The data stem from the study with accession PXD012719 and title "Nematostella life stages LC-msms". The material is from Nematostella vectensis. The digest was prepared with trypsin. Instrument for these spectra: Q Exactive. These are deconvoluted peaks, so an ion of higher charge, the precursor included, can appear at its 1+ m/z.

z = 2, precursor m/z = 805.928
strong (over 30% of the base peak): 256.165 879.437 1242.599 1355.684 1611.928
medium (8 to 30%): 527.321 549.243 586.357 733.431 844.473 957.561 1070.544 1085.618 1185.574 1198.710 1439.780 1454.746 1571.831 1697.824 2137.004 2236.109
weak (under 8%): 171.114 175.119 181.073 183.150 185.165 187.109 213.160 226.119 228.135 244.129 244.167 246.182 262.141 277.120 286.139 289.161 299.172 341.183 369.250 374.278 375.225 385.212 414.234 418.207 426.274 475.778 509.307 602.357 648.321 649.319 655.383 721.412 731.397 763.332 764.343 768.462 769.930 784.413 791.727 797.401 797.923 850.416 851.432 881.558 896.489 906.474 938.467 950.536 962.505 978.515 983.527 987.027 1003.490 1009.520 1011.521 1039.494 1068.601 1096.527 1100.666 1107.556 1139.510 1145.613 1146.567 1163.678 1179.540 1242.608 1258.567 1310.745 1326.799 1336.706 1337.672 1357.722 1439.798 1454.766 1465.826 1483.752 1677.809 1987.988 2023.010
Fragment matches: 246.18 -> y2 +VK, 374.28 -> y3 +K, 586.36 -> y5 +PD, 733.43 -> y6 +F, 896.49 -> y7 +Y, 983.53 -> y8 +S, 1070.54 -> y9 +S, 1185.57 -> y10 +D, 1242.60 -> y11 +G, 1355.68 -> y12 +L, 1454.75 -> y13 +V, 256.17 -> b2 +(+43.01)-IV, 369.25 -> b3 +L, 426.27 -> b4 +G, 1337.67 -> y12-18, 797.40 -> precursor-17^2, 286.14 -> int(LGD), 341.18 -> int(PDK), 385.21 -> int(VLGD)
Peptide call: (+43.01)-IVLGDSSYFPDKVK, favoured, 80%
Measured neutral mass: 1609.841 Da